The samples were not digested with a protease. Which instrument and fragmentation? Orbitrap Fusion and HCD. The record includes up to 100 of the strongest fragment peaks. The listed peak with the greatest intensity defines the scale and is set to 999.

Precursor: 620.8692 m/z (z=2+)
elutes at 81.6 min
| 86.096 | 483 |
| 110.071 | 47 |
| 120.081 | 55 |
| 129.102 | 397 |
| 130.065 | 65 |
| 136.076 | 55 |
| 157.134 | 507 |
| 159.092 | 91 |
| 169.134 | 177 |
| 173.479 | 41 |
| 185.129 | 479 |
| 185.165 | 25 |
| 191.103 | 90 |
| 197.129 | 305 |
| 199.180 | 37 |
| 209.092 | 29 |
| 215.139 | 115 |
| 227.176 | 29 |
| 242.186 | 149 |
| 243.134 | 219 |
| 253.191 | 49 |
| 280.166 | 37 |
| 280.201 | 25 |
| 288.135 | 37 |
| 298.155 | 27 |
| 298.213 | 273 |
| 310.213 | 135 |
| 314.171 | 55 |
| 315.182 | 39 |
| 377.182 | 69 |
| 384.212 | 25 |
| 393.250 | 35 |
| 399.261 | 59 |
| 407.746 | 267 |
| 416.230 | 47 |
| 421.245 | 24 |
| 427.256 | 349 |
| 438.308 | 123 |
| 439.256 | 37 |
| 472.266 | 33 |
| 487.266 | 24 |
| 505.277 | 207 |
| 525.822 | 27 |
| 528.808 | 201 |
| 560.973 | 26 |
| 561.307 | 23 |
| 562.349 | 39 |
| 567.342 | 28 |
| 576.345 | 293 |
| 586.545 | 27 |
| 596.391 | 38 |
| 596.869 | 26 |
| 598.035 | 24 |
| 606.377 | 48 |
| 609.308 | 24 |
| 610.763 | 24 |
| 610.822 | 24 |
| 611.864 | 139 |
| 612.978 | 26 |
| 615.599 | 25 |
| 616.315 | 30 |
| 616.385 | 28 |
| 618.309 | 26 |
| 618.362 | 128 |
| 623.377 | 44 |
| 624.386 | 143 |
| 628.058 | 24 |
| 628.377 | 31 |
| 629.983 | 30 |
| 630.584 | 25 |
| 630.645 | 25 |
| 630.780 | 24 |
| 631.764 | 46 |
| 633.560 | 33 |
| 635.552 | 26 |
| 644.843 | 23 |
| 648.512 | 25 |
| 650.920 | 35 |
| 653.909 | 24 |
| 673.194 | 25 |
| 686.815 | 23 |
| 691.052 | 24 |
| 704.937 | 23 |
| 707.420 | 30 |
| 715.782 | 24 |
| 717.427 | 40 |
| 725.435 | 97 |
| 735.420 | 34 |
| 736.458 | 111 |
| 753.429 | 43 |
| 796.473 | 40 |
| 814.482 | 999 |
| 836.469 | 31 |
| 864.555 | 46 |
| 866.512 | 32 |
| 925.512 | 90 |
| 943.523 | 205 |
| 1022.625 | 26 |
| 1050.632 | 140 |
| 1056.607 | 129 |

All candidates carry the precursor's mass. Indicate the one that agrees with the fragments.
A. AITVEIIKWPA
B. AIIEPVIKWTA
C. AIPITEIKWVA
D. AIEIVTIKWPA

Option B.

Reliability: high
What each peak is:
191.103	y2 +TA
377.182	y3 +W
505.277	y4 +K
618.362	y5 +I
717.427	y6 +V
814.482	y7 +P
407.746	y7++
943.523	y8 +E
472.266	y8++
1056.607	y9 +I
528.808	y9++
185.129	b2 +AI
298.213	b3 +I
427.256	b4 +E
623.377	b6 +PV
736.458	b7 +I
864.555	b8 +K
1050.632	b9 +W
525.822	b9++
576.345	b10++ +T
487.266	y4-H2O
796.473	y7-H2O
925.512	y8-H2O
280.201	b3-H2O
567.342	b10-H2O++
157.134	a2
399.261	a4
611.864	prec-H2O++
169.134	internal-PV-CO
197.129	internal-PV
199.180	internal-II-CO
215.139	internal-IE-CO
227.176	internal-II
242.186	internal-IK
243.134	internal-IE
288.135	internal-WT
310.213	internal-PVI
315.182	internal-KW
416.230	internal-KWT
438.308	internal-PVIK
439.256	internal-IEPV
624.386	internal-PVIKW
725.435	internal-PVIKWT
86.096	immonium L/I
159.092	immonium W